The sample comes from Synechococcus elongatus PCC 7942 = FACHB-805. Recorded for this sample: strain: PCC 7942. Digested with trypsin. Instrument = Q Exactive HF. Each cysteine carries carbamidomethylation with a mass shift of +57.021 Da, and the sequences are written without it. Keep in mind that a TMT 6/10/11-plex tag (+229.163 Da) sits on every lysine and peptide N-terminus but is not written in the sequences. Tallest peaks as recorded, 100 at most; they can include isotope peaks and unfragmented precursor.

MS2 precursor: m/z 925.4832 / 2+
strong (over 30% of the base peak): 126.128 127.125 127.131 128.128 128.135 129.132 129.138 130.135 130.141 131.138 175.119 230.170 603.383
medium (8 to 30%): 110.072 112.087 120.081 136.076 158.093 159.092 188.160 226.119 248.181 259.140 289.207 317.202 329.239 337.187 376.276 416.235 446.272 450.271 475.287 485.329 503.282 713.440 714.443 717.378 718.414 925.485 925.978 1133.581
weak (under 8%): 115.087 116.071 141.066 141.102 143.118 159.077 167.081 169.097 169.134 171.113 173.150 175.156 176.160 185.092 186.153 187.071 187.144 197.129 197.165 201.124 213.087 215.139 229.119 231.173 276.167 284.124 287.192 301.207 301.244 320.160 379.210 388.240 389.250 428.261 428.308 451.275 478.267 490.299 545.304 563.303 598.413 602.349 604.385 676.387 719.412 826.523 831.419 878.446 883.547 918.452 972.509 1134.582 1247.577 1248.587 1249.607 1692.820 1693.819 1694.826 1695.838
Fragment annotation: 175.119 = y1 +R; 276.167 = y2 +T; 389.250 = y3 +L; 490.299 = y4 +T; 603.383 = y5 +I; 718.414 = y6 +D; 1133.581 = y10; 317.202 = b1 +S; 503.282 = b2 +W; 602.349 = b3 +V; 717.378 = b4 +D; 831.419 = b5 +N; 918.452 = b6 +S; 1247.577 = b9 +VDD; 158.093 = y1-NH3; 259.140 = y2-NH3; 289.207 = a1; 475.287 = a2; 925.485 = precursor++; 112.087 = imm R-NH3; 159.092 = imm W; 230.170 = cleaved tag; 126.128 = tag reporter; 127.125 = tag reporter; 127.131 = tag reporter; 128.128 = tag reporter; 128.135 = tag reporter; 129.132 = tag reporter; 129.138 = tag reporter; 130.135 = tag reporter; 130.141 = tag reporter; 131.138 = tag reporter; 231.173 = cleaved tag 13C; 604.385 = y5 13C; 719.412 = y6 13C; 1134.582 = y10 13C; 1248.587 = b9 13C
Best match: SWVDNSVDDITLTR (prob. 99%)
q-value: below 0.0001
Order not shown by the fragments: V7-D8